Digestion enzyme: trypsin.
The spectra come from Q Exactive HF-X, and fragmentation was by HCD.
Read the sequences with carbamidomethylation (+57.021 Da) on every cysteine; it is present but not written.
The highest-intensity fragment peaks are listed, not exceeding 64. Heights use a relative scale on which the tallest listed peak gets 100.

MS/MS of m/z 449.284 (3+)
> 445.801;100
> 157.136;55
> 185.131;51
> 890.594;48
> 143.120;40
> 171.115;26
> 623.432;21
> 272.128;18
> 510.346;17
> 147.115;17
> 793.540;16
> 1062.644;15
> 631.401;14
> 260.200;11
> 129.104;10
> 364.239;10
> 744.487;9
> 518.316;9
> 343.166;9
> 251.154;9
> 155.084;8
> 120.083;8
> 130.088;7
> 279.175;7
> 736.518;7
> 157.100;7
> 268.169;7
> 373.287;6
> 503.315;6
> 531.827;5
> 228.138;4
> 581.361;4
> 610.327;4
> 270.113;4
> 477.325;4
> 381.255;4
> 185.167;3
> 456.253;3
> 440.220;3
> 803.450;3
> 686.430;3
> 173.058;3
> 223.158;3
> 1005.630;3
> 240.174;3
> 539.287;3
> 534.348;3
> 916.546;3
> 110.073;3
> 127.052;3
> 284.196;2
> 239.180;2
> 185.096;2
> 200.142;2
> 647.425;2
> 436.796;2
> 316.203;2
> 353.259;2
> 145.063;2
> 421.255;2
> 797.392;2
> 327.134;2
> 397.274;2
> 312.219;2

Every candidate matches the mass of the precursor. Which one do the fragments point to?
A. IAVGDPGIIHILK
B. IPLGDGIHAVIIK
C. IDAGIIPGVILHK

Answer: A
Looking at matched b and y ions, we get 18 for A, 7 for B and 3 for C.

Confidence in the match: 0.99
Annotation:
445.80 y8 2+
157.14 a2
185.13 b2
890.59 y8
143.12 internal AV-CO
171.12 internal AV
623.43 y5
272.13 internal VGD
510.35 y4
147.12 y1
793.54 y7
1062.64 y10
631.40 internal PGIIHI
260.20 y2
129.10 y1-H2O
364.24 internal IIH
518.32 internal PGIIH
343.17 internal AVGD
251.15 internal IH
155.08 internal PG
130.09 y1-NH3
736.52 y6
157.10 internal VG
268.17 internal PGI
373.29 y3
503.32 y9 2+
531.83 y10 2+
228.14 internal AVG
581.36 y11 2+
610.33 b7
270.11 internal GDP
477.33 internal IIHI
381.26 internal PGII
456.25 b5
173.06 internal GD
223.16 internal IH-CO
1005.63 y9
110.07 Imm-H
145.06 internal GD-CO
327.13 internal GDPG
397.27 y7 2+
312.22 y5 2+